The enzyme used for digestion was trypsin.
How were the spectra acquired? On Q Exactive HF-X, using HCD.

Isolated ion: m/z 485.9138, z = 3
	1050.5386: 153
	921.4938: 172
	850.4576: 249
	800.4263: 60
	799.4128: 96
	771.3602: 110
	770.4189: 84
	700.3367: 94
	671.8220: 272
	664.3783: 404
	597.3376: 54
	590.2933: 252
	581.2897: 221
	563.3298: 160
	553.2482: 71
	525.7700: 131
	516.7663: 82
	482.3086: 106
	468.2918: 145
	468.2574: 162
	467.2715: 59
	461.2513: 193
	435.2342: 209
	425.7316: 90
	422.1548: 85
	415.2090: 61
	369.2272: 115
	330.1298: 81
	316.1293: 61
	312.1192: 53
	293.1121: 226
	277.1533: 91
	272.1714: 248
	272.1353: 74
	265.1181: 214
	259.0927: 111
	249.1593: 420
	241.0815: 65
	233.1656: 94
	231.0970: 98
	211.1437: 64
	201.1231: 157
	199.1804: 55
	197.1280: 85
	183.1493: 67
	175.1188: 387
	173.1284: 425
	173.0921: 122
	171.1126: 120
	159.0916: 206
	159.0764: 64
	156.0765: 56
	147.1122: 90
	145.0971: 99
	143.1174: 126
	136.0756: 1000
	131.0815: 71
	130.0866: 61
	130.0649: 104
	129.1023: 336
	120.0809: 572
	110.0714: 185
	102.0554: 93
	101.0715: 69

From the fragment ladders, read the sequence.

The precursor's neutral mass is 1454.720 Da, given m/z 485.9138 and charge 3+.

Start at 19.018 (water plus a proton) and follow the y series from the C-terminus:
y1 175.1188: +156.1010 = R
y2 272.1714: +97.0526 = P
y3 435.2342: +163.0628 = Y
y4 563.3298: +128.0956 = K
y5 664.3783: +101.0485 = T
y6 850.4576: +186.0793 = W
y7 921.4938: +71.0362 = A
y8 1050.5386: +129.0448 = E
Whole peptide (MH+) minus the last y ion: 405.19 = a gap of unknown composition

Result: (405.19 Da)EAWTKYPR, incomplete where a mass is shown.

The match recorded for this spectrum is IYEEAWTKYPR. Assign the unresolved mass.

- IYE: calculated 405.190, observed 405.19
Peptide mass: 1454.719 Da (calculated).

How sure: 0.99
Peak annotations:
102.0554  imm E
136.0756  imm Y
159.0916  imm W
175.1188  y1
231.0970  internal EE-CO
241.0815  internal EE-H2O
249.1593  a2
259.0927  internal EE
265.1181  internal YE-CO
272.1714  y2
277.1533  b2
293.1121  internal YE
312.1192  internal EEA-H2O
330.1298  internal EEA
422.1548  internal YEE
425.7316  y6++
435.2342  y3
461.2513  y7++
516.7663  y8-H2O++
525.7700  y8++
563.3298  y4
581.2897  y9-H2O++
590.2933  y9++
664.3783  y5
671.8220  y10++
850.4576  y6
921.4938  y7
1050.5386  y8